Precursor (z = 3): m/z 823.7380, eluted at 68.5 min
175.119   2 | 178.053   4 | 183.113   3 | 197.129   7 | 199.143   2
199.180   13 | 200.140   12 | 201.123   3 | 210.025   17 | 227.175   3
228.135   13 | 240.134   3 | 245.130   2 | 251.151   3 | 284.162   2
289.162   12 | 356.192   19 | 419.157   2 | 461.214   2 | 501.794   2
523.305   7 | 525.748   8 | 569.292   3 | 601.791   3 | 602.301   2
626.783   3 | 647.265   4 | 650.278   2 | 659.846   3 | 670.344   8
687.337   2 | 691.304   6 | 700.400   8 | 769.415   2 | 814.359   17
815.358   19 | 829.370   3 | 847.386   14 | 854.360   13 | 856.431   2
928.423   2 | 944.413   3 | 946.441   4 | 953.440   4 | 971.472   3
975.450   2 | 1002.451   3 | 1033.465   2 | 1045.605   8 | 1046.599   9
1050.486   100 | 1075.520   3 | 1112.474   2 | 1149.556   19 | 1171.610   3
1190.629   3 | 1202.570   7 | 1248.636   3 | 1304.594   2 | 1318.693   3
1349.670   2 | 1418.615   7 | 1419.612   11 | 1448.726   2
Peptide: NLQPDTSYTVTVVPVYTEGDGGR selected as M+1 (0.90)
Modifications: none; Theoretical neutral mass: 2467.1867 Da; Cleavages seen: 13 of 22; Protein match: Collagen alpha-1(XII) chain (COL12A1, Q99715); Protein's organism: Homo sapiens; Neutral mass: 2468.192 Da (M+1 peak); Order not fixed by the main ion series: N1-L2, P4-T9, T17-E18, G19-D20
Interpreted peaks: 1050.486 y10, 1149.556 y11, 356.192 b3, 228.135 b2, 854.360 y8, 200.140 a2, 289.162 y3, 525.748 y10^2+, 197.129 internal-VP, 1202.570 b11-H2O, 691.304 y7, 953.440 y9, 201.123 internal-TV, 1248.636 y12, 1002.451 b9-H2O, 183.113 internal-TV-H2O, 1349.670 y13, 461.214 y5, 175.119 y1, 1448.726 y14, 1033.465 y10-NH3, 199.143 internal-VV

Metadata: Taxonomy: Homo sapiens. Sample conditions: material: lung tissue; clinical group: adjacent non-malignant lung tissue; method: nanoLC-MS/MS, Q Exactive Plus, data-dependent, label-free. Proteins were digested with trypsin. Fragmentation: HCD.